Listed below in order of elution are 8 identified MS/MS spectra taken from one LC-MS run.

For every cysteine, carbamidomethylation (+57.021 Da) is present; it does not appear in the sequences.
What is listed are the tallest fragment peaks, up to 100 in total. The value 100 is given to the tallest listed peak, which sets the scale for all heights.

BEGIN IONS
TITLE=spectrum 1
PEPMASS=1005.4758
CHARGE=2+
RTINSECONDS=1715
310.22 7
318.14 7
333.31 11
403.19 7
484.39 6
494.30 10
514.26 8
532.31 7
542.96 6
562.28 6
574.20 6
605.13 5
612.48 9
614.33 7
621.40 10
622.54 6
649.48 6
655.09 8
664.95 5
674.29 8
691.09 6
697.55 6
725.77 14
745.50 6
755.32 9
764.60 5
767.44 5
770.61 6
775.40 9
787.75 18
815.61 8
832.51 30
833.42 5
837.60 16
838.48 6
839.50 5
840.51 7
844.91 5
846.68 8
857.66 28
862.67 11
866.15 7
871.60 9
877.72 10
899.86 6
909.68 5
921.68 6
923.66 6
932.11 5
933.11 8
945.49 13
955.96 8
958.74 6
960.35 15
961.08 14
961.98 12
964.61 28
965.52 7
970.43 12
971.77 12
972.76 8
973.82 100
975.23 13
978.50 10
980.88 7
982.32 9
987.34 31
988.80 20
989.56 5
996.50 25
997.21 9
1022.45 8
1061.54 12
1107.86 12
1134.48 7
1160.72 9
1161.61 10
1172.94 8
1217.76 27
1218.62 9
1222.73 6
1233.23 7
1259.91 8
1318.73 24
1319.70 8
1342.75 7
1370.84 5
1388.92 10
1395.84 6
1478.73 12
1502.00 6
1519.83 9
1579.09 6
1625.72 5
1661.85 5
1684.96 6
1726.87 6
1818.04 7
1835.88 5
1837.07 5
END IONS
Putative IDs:
1. EQSM(+15.99)TVTGGSALGKDEIDR: 99%
Molecular formula: C80H136N24O34S
Taxon: Cutibacterium granulosum
Peak labels: y7 at 832.51, y12 at 1217.76, p-H2O^2 at 996.50, y13 at 1318.73, y8 at 945.49, b15 at 1478.73, b12-NH3 at 1161.61, y11 at 1160.72, b7-H2O or y6 at 775.40, y4-H2O at 514.26, b6-H2O at 674.29, y13 M+1 at 1319.70, y4 at 532.31, y3 at 403.19, b18 at 1835.88, b18 M+1 at 1837.07

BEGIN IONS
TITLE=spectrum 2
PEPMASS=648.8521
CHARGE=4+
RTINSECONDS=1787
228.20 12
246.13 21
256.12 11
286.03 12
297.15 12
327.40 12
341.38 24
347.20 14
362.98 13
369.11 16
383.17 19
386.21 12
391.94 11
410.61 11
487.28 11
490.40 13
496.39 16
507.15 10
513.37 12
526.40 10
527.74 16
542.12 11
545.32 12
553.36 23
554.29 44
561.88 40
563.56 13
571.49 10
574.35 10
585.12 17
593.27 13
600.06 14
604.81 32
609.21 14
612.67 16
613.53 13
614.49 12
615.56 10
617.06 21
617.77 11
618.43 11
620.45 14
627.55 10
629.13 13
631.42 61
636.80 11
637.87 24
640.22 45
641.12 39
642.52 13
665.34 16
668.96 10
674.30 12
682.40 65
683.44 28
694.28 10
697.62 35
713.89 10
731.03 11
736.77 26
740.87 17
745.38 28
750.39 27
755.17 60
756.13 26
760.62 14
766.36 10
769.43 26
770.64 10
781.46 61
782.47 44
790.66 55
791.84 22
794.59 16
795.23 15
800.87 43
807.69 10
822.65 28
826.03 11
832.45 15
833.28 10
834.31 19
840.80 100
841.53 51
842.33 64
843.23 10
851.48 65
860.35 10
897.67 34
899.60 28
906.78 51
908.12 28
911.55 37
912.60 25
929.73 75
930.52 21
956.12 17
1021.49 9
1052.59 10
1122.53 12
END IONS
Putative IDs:
1. KGEAPAQVMTADIISHHGHVIRPK: 99%
Molecular formula: C113H186N36O32S
Taxon: Cutibacterium granulosum
Peak labels: y15^2 at 840.80, b7 at 682.40, b8 at 781.46, y13^2 at 755.17, y14^2 at 790.66, y16^2 at 906.78, b6 at 554.29, y12^2 at 697.62, y16^3 at 604.81, b7 M+1 at 683.44, y17^2 at 956.12, y4 at 513.37, b4 at 386.21, b3-H2O at 297.15

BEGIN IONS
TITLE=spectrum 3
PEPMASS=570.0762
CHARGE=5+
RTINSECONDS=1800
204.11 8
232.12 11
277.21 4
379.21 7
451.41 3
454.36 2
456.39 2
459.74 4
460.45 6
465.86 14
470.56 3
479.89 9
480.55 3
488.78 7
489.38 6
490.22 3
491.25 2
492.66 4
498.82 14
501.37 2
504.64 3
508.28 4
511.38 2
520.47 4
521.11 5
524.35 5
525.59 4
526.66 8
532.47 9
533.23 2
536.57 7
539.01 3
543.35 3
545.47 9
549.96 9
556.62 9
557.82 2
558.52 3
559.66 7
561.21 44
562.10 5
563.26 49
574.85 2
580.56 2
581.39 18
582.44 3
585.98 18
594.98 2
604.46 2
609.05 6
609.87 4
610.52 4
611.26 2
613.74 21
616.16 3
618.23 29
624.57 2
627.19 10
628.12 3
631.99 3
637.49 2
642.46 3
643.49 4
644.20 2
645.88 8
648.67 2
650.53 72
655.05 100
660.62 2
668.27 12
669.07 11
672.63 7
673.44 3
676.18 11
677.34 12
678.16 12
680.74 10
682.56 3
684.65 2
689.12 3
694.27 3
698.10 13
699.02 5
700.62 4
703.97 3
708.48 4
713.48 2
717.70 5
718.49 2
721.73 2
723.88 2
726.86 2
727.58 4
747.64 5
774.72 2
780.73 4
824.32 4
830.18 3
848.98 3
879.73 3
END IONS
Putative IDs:
1. CAFEVAAHDQGAHVTYLGPSGSHIGHK: 99%
Molecular formula: C124H184N38O38S
Peak labels: b14^3 at 498.82, b13^2 at 698.10, b6 or y6 at 678.16, y13^2 at 677.34, y13-H2O^2 at 668.27, b2 at 232.12, b15^3 at 532.47, y11^2 at 545.47

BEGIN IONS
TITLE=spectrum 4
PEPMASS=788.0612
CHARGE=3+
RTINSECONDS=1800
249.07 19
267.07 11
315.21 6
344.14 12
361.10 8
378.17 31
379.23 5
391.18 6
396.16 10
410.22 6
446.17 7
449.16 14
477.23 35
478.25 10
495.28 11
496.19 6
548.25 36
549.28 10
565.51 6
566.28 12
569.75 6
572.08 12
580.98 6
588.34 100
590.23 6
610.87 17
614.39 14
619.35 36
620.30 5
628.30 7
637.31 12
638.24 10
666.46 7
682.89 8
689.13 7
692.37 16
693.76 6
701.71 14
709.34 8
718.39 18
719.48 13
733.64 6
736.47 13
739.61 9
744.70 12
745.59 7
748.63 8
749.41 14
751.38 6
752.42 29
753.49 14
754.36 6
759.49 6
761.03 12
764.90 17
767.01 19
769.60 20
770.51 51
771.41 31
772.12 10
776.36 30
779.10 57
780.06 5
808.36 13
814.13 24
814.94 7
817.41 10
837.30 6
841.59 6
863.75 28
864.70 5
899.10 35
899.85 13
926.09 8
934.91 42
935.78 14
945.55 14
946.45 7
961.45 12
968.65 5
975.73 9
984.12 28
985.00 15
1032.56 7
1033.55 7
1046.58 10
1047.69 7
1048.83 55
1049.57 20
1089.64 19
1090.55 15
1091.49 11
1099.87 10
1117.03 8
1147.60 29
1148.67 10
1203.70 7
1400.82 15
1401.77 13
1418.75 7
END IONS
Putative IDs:
1. EHEVAAVVSTHIGAGM(+15.99)QHTIMK: 95%
2. EHEVAAVVSTHIGAGMQHTIM(+15.99)K: 5%
Localization is not certain.
Molecular formula: C100H164N30O32S2
Peak labels for the leading candidate: y20^2 at 1048.83, y18^2 at 934.91, b6-H2O at 619.35, b5-H2O at 548.25, y17^2 at 899.10, b4-H2O at 477.23, b3-H2O at 378.17, y16^2 at 863.75, y19^2 at 984.12, y15^2 at 814.13, b2-H2O at 249.07, y10 at 1089.64, b7-H2O at 718.39, b14-H2O^2 at 692.37, y10 M+1 at 1090.55, b14^2 at 701.71, b7 at 736.47, b6 or b12^2 at 637.31, b5 at 566.28, y8 at 961.45, b4 at 495.28, b2 at 267.07, b3 at 396.16, b5-H2O M+1 at 549.28, b4-H2O M+1 at 478.25, b8-H2O at 817.41, y21^2 at 1117.03, y9 at 1032.56, y3 at 391.18, b11^2 at 580.98, y5^2 at 315.21, b6-H2O M+1 at 620.30

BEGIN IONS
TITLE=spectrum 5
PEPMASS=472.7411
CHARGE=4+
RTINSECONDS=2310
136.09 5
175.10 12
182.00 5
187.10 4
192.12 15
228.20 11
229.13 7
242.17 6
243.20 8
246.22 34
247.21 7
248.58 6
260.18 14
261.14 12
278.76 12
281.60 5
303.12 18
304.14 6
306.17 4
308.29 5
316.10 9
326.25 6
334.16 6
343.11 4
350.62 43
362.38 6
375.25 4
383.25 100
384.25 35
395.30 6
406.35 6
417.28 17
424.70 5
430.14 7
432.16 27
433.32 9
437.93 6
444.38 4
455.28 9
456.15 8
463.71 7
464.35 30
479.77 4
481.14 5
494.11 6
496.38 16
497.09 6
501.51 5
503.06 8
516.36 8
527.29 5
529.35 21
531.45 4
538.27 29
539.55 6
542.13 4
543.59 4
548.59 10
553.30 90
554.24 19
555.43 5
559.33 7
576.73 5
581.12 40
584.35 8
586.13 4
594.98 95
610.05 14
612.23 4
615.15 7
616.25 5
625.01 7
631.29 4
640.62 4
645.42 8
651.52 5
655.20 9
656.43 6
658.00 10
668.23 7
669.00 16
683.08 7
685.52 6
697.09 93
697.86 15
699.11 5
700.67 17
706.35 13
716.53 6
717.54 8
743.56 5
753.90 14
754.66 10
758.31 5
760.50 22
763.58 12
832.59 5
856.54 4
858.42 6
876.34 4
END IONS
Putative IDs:
1. GRGERWM(+15.99)EGIFGLHAR: 99%
Molecular formula: C82H126N28O22S
Peak labels: y3 at 383.25, b10^2 at 594.98, b12^2 at 697.09, y5 at 553.30, y3 M+1 at 384.25, y2 at 246.22, b9^2 or b5-H2O at 538.27, b9-H2O^2 at 529.35, y5 M+1 at 554.24, y4 at 496.38, b5^2 at 278.76, y1 at 175.10, y2-H2O at 228.20, b14^3 at 548.59, y11-H2O^2 at 658.00, a3 at 243.20

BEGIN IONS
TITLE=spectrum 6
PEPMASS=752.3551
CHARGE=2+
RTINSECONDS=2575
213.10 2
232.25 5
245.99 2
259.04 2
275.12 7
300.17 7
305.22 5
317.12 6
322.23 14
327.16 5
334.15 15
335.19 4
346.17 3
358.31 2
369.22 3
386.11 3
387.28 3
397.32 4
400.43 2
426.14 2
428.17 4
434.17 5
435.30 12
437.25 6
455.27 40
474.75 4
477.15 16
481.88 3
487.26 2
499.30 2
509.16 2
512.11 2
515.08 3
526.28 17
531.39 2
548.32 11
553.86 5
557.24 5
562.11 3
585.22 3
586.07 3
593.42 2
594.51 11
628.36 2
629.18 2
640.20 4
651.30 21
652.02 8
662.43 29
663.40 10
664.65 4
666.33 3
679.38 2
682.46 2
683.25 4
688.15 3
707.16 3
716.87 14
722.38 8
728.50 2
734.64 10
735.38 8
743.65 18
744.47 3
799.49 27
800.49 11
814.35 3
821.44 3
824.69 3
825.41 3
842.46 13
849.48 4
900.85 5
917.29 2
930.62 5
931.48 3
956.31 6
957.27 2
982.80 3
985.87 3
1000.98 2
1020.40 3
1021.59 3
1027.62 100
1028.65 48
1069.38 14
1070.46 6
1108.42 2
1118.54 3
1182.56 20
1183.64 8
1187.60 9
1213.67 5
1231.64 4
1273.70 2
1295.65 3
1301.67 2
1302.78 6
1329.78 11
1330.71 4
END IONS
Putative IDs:
1. AMNCPMHNLIFR: 99%
Molecular formula: C64H102N20O16S3
Taxon: Cutibacterium granulosum
Peak labels: y8 at 1027.62, y8 M+1 at 1028.65, y5 at 662.43, y6 at 799.49, y10^2 at 651.30, b10 at 1182.56, p-H2O^2 at 743.65, b9-H2O^2 at 526.28, b4 at 477.15, y11^2 at 716.87, y2 at 322.23, b9 at 1069.38, b7 at 842.46, y3 at 435.30, y4 at 548.32, y9^2 at 594.51, y6 M+1 at 800.49, b11 at 1329.78, y5 M+1 at 663.40, y9 at 1187.60, b10 M+1 at 1183.64, b3-NH3 at 300.17, b9 M+1 at 1070.46, b3 at 317.12, b8 at 956.31, y7 at 930.62, y2-NH3 at 305.22, b5-NH3 at 557.24, b11 M+1 at 1330.71, a7 at 814.35, y7 M+1 at 931.48, b7-NH3 at 825.41, y4-NH3 at 531.39, b8 M+1 at 957.27

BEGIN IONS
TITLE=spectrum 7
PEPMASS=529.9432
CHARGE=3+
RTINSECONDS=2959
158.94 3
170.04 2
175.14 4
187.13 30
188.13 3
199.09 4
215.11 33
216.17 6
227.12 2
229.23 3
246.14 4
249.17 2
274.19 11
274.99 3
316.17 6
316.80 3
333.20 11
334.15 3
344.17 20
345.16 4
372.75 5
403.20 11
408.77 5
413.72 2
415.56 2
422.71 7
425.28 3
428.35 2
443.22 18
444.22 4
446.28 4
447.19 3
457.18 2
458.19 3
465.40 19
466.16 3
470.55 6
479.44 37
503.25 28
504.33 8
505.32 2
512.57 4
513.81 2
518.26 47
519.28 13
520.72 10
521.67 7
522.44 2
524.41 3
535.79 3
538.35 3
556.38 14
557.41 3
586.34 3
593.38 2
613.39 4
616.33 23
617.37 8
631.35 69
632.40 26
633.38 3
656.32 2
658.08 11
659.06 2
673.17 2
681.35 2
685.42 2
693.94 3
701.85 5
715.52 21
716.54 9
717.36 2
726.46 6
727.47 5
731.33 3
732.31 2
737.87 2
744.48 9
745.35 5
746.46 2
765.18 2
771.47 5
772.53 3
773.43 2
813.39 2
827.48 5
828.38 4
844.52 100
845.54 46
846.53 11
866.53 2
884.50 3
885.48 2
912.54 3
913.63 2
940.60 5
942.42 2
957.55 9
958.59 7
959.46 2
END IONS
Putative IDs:
1. WSDRGELILDEVR: 99%
Molecular formula: C69H110N20O23
Peak labels: b7 at 844.52, y5 at 631.35, y4 at 518.26, b7 M+1 at 845.54, b8^2 at 479.44, y5 M+1 at 632.40, y4 M+1 at 519.28, y3 at 403.20, y11^2 or b11^2 at 658.08, y2 or b2 at 274.19, y6 at 744.48, b8 at 957.55, b7^2 at 422.71, y6^2 at 372.75, y6 M+1 at 745.35, a2 at 246.14, y5-H2O at 613.39, y1 at 175.14, b6 at 731.33, b9^2 at 535.79

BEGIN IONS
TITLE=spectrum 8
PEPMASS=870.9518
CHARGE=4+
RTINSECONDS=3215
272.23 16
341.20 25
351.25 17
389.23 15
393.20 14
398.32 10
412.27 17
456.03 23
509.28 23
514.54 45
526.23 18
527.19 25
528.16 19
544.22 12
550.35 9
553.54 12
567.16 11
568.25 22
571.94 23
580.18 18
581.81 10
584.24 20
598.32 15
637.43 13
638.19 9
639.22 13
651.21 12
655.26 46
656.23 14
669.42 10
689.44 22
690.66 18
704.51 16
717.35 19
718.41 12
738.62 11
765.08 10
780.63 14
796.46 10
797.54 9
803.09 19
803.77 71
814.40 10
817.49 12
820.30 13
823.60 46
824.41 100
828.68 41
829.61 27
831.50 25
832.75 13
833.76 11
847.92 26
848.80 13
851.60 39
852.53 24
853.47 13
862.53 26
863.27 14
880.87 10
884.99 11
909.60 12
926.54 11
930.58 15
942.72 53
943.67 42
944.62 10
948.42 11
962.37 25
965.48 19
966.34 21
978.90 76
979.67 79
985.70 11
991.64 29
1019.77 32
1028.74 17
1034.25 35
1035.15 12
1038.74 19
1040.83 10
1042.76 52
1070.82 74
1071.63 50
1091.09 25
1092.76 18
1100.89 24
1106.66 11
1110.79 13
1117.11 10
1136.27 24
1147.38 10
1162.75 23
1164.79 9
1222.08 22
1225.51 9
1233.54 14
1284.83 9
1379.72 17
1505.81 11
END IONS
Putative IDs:
1. VATPGTAASMGSSAIVVGRPITQADDPVAAYHTIR: 99%
Molecular formula: C150H246N44O49S
Taxon: Cutibacterium granulosum
Peak labels: y32^3 at 1070.82, y9^2 at 514.54, b6 at 527.19, y7 at 831.50, b6-H2O or y4-NH3 at 509.28, y5 at 689.44, y4 at 526.23, b4-H2O at 351.25, b3 at 272.23, y3 at 389.23, b7 at 598.32, y8 at 930.58, b8 at 669.42, y19^2 at 1040.83, y7-NH3 at 814.40

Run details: Source species: Cutibacterium granulosum DSM 20700. The proteins were cleaved with trypsin. The spectra come from Orbitrap Fusion Lumos, and fragmentation was by CID. Fragments were measured at unit resolution, so match them within 0.5 m/z.